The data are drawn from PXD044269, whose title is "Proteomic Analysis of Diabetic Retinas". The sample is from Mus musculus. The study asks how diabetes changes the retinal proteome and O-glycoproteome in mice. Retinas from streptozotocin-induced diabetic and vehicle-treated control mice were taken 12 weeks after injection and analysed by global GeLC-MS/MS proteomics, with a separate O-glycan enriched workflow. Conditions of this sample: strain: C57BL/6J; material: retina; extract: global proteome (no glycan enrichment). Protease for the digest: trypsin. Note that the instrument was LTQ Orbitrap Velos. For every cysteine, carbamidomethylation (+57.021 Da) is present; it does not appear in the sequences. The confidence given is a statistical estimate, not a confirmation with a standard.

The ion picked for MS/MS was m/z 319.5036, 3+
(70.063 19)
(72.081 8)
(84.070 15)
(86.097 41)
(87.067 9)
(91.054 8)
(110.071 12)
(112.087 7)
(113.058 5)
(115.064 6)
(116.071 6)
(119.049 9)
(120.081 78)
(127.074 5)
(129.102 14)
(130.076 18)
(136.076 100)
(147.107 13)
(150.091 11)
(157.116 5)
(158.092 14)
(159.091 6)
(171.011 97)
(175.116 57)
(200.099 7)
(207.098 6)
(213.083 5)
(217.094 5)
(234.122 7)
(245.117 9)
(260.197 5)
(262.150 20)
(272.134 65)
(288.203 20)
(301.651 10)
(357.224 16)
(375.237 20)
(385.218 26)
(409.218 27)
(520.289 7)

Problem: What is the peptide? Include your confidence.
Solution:
* RDLYFSR (very high, 99%)

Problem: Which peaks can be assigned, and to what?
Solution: 86.097 imm(L/I); 112.087 imm(R-17); 120.081 imm(F); 136.076 imm(Y); 158.092 y_1-17; 175.116 y_1; 262.150 y_2; 272.134 b_2; 357.224 a_3; 385.218 b_3; 409.218 y_3